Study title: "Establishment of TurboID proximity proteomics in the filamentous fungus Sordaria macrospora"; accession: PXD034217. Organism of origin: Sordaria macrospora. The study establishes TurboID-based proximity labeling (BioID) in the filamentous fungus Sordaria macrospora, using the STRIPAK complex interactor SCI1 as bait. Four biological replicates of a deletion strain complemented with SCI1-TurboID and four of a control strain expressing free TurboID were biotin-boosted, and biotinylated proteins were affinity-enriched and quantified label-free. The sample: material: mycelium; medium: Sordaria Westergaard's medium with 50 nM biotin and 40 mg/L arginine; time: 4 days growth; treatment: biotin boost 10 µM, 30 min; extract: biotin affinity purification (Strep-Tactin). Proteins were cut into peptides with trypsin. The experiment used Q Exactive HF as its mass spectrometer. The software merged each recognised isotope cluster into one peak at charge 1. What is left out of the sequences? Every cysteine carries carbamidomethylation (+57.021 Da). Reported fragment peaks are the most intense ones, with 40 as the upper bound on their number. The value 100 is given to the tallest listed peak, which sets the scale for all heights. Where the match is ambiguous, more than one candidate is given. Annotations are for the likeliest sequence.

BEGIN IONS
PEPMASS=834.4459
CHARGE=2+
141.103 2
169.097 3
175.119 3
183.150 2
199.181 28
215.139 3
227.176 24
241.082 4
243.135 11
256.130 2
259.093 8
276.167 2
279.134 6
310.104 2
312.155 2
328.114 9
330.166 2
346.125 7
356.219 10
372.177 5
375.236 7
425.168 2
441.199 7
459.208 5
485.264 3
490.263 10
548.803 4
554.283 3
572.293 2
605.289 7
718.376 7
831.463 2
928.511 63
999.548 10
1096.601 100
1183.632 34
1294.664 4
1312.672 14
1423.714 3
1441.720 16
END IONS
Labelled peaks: [(175.12, "y1"), (276.17, "y2"), (375.24, "y3"), (490.26, "y4"), (605.29, "y5"), (718.38, "y6"), (831.46, "y7"), (928.51, "y8"), (999.55, "y9"), (1096.60, "y10"), (548.80, "y10++"), (1183.63, "y11"), (1312.67, "y12"), (1441.72, "y13"), (227.18, "b2"), (356.22, "b3"), (485.26, "b4"), (572.29, "b5"), (1294.66, "y12-H2O"), (1423.71, "y13-H2O"), (554.28, "b5-H2O"), (199.18, "a2"), (141.10, "PA-CO internal"), (169.10, "PA internal"), (215.14, "LE-CO internal"), (241.08, "EE-H2O internal"), (243.14, "LE internal"), (256.13, "SPA internal"), (259.09, "EE internal"), (328.11, "EES-H2O internal"), (346.13, "EES internal"), (372.18, "LEE internal"), (459.21, "LEES internal")]
Top candidate: ILEESPAPLLDDVTR (high, 99%)
PTMs: none; Formula: C73H122N18O26; Calculated mass: 1666.8778 Da; Protein match: Uncharacterized protein (SMACR_01282, A0A8S8ZXI4); Residues: 288-302; Species: Sordaria macrospora; Neutral mass: 1666.877 Da; Order taken from the database: none